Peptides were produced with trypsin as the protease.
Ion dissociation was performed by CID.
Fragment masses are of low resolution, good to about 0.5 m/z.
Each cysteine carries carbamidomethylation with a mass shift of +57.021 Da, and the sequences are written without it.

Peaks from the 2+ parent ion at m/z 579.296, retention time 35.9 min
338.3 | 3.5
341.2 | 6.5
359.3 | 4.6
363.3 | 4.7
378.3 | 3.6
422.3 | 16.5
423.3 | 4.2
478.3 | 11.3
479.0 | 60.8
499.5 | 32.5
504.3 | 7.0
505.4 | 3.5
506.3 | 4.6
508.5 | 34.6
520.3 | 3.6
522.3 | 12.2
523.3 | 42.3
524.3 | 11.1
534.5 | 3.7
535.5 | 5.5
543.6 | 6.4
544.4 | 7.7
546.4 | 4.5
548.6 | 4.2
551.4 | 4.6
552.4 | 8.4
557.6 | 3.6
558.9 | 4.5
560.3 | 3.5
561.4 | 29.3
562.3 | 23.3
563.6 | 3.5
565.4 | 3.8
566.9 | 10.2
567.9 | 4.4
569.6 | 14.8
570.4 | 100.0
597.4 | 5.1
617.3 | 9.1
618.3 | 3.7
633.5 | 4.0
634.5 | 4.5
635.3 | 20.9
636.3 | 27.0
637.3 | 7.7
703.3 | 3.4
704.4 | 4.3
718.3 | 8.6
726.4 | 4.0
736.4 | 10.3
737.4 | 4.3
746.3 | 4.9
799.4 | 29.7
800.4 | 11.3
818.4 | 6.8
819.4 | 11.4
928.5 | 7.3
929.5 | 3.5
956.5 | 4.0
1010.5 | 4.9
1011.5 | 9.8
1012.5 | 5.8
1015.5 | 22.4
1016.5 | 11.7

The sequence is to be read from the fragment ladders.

From precursor m/z 579.296 and charge 2+, the neutral mass comes to 1156.577 Da.

y series | from C-terminus | start H2O + H+ (19.018):
y ion 422.3: +403.3 = an unresolved gap
y ion 523.3: +101.0 = T
y ion 636.3: +113.0 = L/I
y ion 799.4: +163.1 = Y
y ion 928.5: +129.1 = E
y ion 1015.5: +87.0 = S
Interval from the last y ion to the full peptide (MH+): 142.1 = tentatively A + A

b series, read from the N-terminus, beginning at a proton (1.007):
b ion 359.3: +358.3 = an unresolved gap
b ion 522.3: +163.0 = Y
b ion 635.3: +113.0 = L/I
b ion 736.4: +101.1 = T
b ion 1011.5: +275.1 = a gap, perhaps C(+57.02) + D, or F + K/Q, or K/Q + M(+15.99)
The gap from the last b ion to the whole peptide (MH+, less water) is 128.1, which corresponds to K/Q

Reading, N- to C-terminus: [gap 142.1]SEYLT[gap 275.1](K/Q) (unresolved stretches are given as masses). I and L are not distinguished.

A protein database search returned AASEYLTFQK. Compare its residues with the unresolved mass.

142.1 Da is AA, whose residues add up to 142.074.
275.1 Da is FQ, whose residues add up to 275.127.
The peptide's calculated mass is 1156.576 Da.

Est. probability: 0.99
Annotated peaks: y3 422.3, y4 523.3, y5 636.3, y6 799.4, y7 928.5, y8 1015.5, y8 2+ 508.5, b4 359.3, b5 522.3, b6 635.3, b7 736.4, b9 1011.5, y4-NH3 506.3, b4-H2O 341.2, b6-H2O 617.3, b7-H2O 718.3, p-H2O 2+ 570.4, y3 iso1 423.3, y4 iso1 524.3, y5 iso1 637.3, b7 iso1 737.4, y6 iso1 800.4, y7 iso1 929.5, b9 iso1 1012.5, y8 iso1 1016.5